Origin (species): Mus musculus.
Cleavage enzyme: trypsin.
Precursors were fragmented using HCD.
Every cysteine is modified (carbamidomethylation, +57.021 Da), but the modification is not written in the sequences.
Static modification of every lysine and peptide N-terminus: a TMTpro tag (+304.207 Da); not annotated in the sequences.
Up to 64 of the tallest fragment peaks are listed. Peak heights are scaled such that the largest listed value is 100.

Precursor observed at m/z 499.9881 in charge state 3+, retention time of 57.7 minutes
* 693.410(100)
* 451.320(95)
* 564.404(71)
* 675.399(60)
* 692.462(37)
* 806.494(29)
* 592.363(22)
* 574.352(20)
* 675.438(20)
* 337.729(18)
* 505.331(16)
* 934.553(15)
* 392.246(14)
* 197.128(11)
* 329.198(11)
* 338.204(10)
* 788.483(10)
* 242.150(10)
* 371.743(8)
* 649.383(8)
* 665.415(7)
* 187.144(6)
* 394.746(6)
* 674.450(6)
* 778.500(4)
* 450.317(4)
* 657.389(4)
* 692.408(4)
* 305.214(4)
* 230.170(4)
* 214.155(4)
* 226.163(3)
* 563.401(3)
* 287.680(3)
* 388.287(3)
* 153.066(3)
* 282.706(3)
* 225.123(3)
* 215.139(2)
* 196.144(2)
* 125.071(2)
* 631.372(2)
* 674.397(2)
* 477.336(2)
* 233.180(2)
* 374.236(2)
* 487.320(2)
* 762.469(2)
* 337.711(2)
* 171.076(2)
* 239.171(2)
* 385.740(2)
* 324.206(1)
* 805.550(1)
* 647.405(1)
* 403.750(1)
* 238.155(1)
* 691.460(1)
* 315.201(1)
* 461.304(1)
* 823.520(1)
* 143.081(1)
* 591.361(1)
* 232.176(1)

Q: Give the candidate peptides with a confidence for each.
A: SISTIQLK
Probability: 99%

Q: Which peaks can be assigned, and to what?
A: b4 693.41, y1 451.32, y2 564.40, b4-H2O 675.40, y3 692.46, b5 806.49, b3 592.36, b3-H2O 574.35, y3-NH3 675.44, b2 505.33, b6 934.55, b1 392.25, TI-H2O internal 197.13, b5-H2O 788.48, IQ internal 242.15, a4 665.42, TI-CO internal 187.14, y3-H2O 674.45, a5 778.50, cleaved tag 305.21, IQ-CO internal 214.16, y1^2 226.16, y2^2 282.71, TI internal 215.14, a2 477.34, b2-H2O 487.32, y4 805.55

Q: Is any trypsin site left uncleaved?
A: Count: 0.

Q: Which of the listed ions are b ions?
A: b1, b2, b3, b4, b5 and b6.